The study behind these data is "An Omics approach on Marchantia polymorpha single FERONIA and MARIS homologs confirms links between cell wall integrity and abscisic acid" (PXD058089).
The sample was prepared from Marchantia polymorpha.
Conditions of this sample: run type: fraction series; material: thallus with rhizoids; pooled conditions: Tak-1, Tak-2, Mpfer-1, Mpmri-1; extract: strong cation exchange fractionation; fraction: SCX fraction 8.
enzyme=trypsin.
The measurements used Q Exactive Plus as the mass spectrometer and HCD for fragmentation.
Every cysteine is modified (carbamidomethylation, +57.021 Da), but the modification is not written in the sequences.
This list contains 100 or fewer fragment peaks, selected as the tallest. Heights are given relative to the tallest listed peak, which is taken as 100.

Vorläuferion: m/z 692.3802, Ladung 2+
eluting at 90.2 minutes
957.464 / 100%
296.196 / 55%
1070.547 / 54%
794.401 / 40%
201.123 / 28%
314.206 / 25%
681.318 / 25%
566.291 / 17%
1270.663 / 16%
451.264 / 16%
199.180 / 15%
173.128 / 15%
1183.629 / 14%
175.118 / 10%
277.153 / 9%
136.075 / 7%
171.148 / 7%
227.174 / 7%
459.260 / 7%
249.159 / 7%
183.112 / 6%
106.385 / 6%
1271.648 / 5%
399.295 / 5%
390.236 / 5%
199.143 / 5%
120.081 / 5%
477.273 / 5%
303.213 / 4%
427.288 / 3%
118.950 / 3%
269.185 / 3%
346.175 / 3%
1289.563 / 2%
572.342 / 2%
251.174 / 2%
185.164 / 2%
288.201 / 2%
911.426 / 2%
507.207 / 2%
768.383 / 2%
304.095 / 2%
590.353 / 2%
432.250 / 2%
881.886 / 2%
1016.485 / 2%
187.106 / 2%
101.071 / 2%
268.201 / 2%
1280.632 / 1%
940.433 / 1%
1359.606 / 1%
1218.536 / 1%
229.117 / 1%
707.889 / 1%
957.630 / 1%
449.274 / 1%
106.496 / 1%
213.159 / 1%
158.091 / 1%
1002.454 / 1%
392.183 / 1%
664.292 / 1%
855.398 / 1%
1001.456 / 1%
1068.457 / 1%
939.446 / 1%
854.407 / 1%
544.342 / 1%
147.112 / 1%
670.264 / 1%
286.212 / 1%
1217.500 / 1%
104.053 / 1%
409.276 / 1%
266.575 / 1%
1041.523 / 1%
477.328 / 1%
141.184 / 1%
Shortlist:
#1 ISIIYLDDYLR (secure, 99%)
Chemical formula: C65H102N14O19
Precursor error: +0.9 ppm
Share of listed intensity explained: 84%
Bond coverage: 10 of 10
Taxon: Marchantia polymorpha
Observed mass: 1382.746 Da
Fragment matches: 175.12 (y1), 288.20 (y2), 451.26 (y3), 566.29 (y4), 681.32 (y5), 794.40 (y6), 957.46 (y7), 1070.55 (y8), 1183.63 (y9), 1270.66 (y10), 201.12 (b2), 314.21 (b3), 427.29 (b4), 590.35 (b5), 158.09 (y1-NH3), 664.29 (y5-NH3), 939.45 (y7-H2O), 940.43 (y7-NH3), 183.11 (b2-H2O), 296.20 (b3-H2O), 409.28 (b4-H2O), 572.34 (b5-H2O), 173.13 (a2), 286.21 (a3), 399.30 (a4), 199.18 (internal-II-CO), 227.17 (internal-II), 229.12 (internal-LD), 249.16 (internal-IY-CO), 277.15 (internal-IY), 390.24 (internal-IIY), 392.18 (internal-YLD), 477.27 (internal-SIIY), 507.21 (internal-YLDD), 136.08 (imm. Y)